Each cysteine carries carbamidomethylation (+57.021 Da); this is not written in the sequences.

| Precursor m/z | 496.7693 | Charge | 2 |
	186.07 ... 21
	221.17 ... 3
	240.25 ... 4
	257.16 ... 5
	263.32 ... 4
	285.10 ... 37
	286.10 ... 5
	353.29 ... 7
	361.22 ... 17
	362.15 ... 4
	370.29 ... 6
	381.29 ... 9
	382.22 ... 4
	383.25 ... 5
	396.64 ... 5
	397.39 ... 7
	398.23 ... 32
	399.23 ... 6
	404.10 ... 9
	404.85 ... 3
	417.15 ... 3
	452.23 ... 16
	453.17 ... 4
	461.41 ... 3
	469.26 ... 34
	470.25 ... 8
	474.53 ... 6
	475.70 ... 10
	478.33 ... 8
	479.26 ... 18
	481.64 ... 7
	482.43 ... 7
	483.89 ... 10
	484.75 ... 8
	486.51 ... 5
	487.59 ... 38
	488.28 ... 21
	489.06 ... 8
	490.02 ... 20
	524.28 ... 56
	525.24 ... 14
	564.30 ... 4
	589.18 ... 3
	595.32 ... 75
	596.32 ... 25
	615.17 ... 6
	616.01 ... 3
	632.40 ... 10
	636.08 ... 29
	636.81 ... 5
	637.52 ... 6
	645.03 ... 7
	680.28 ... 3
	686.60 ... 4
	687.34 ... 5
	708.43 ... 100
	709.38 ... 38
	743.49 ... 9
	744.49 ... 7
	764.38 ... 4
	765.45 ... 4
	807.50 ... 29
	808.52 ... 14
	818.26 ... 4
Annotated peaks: y2 +WR (361.22), y3 +Y (524.28), y4 +A (595.32), y5 +L (708.43), y6 +V (807.50), b2 +AN (186.07), b3 +V (285.10), b4 +L (398.23), b5 +A (469.26), b6 +Y (632.40), b4-NH3 (381.29), b5-NH3 (452.23), a3 (257.16), a4 (370.29), precursor-H2O 2+ (487.59), y2 isotope (362.15), b4 isotope (399.23), b5-NH3 isotope (453.17), b5 isotope (470.25), y3 isotope (525.24), y4 isotope (596.32), y5 isotope (709.38), y6 isotope (808.52)
Putative IDs:
* ANVLAYWR (99%)
Chemical formula: C47H69N13O11; Calculated monoisotopic mass: 991.5240 Da; Explained intensity: 67%; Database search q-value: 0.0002; Source protein: glycine--tRNA ligase (KP509_20G009400, A0A8T2SFW8); Protein positions: 115-122; Taxon: Ceratopteris richardii; Measured neutral mass: 991.524 Da; Residues the ladder does not order: A1-N2, W7-R8

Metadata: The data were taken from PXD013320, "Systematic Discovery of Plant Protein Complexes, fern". Sample: Ceratopteris richardii. Proteolysis: trypsin. The experiment used Orbitrap Fusion as its mass spectrometer. Fragment m/z values are accurate only to about 0.5.